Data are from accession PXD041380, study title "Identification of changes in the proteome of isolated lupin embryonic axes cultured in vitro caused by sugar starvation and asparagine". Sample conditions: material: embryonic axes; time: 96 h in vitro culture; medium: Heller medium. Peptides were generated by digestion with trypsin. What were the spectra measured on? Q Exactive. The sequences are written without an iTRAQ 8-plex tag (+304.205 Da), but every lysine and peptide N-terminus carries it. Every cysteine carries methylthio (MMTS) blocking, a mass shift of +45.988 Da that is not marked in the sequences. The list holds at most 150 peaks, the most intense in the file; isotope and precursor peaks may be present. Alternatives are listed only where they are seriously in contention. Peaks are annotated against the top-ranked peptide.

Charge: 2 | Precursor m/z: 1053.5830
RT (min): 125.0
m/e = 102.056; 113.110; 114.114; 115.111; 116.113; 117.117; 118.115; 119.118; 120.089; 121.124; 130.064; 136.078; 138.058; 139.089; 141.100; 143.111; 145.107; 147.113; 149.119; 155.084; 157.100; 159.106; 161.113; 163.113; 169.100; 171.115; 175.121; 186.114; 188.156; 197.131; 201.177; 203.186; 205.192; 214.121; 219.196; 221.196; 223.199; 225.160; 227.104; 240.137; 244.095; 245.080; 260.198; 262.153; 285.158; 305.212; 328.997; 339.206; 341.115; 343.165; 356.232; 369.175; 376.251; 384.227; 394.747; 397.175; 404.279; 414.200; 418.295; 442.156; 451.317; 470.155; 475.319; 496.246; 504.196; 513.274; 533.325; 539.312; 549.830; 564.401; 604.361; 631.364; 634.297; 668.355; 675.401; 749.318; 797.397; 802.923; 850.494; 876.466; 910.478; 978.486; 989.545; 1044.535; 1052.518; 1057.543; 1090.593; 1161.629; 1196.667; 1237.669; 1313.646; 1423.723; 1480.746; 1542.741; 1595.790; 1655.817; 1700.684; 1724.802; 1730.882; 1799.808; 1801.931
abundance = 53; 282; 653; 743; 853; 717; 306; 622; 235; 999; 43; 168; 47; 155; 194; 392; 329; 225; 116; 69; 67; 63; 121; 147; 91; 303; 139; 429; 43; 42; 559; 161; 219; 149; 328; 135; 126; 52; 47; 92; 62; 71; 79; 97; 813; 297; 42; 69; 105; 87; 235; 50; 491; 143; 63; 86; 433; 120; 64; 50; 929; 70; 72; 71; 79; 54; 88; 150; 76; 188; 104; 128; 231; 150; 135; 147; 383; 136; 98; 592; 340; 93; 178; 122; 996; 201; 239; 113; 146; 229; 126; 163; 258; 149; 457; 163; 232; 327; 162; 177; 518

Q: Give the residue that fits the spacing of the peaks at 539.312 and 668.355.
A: Gap: 129.043 | Match: glutamate (E) | Residue mass: 129.043

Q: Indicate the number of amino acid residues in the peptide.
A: Number of residues: 12.

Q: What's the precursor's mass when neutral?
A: 2105.151 Da [(m/z − 1.00728) × 2].

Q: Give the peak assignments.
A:
- 451.317: y1 +K
- 564.401: y2 +I
- 1196.667: y7
- 1730.882: y11
- 376.251: b1 +A
- 539.312: b2 +Y
- 668.355: b3 +E
- 797.397: b4 +E
- 910.478: b5 +L
- 1057.543: b6 +F
- 1542.741: b10
- 1655.817: b11 +I
- 136.078: immonium Y
- 305.212: whole tag
- 113.110: tag reporter
- 114.114: tag reporter
- 115.111: tag reporter
- 116.113: tag reporter
- 117.117: tag reporter
- 118.115: tag reporter
- 119.118: tag reporter

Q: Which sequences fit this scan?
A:
#1 AYEELFQEDLIK, probability 0.99